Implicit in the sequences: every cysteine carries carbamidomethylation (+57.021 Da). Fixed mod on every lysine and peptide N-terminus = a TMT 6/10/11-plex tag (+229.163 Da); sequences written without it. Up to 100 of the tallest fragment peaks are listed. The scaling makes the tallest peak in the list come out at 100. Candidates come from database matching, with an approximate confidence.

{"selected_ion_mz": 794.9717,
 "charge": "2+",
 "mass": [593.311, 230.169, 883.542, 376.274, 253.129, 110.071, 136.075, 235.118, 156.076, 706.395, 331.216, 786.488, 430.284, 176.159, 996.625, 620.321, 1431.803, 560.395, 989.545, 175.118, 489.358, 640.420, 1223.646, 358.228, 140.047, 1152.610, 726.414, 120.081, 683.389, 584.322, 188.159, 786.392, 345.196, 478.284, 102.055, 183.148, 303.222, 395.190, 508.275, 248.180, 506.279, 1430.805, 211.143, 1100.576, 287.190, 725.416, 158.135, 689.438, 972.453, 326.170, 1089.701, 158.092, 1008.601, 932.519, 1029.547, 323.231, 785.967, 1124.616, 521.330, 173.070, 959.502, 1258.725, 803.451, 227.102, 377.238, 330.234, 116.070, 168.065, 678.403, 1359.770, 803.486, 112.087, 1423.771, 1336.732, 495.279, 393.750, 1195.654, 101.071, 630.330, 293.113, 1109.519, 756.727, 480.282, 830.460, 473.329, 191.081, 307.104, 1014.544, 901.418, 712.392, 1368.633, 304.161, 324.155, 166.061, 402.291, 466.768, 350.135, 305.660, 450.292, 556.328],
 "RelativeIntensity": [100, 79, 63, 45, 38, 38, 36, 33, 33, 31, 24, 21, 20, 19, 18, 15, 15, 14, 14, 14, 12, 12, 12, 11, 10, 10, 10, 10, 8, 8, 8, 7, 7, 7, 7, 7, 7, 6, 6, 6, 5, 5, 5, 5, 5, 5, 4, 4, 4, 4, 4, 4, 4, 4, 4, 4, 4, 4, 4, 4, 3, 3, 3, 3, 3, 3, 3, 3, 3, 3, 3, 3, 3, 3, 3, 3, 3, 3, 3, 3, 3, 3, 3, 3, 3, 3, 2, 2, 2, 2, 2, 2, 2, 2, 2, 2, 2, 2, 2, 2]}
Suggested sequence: TFDLPPEAIK
Conf.: 99%
Competing matches: none found
Molecular formula: C69[13C]8H123N13[15N]2O20 | Monoisotopic mass: 1587.9278 Da | Precursor mass error: +0.7 ppm | Intensity explained: 48% | Protein match: CARD domain-containing protein (NEMVEDRAFT_v1g160179, A7RLM8)
What each peak is: 102.055 imm(E) | 120.081 imm(F) | 230.169 intact tag | 303.222 a1 | 324.155 int(PPE) | 326.170 int(DLP) | 331.216 b1 | 376.274 y1 | 393.750 y5++ | 395.190 int(PPEA) | 450.292 a2 | 478.284 b2 | 489.358 y2 | 508.275 int(PPEAI) | 556.328 y8++ | 560.395 y3 | 593.311 b3 | 678.403 a4 | 689.438 y4 | 706.395 b4 | 785.967 parent-H2O++ | 786.488 y5 | 803.451 b5 | 883.542 y6 | 996.625 y7 | 1029.547 b7 | 1100.576 b8 | 1195.654 b9-H2O | 1258.725 y9

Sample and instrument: Organism: Nematostella vectensis. Sample conditions: material: decellularized mesoglea (extracellular matrix). Digest: trypsin. For these measurements the instrument was Q Exactive.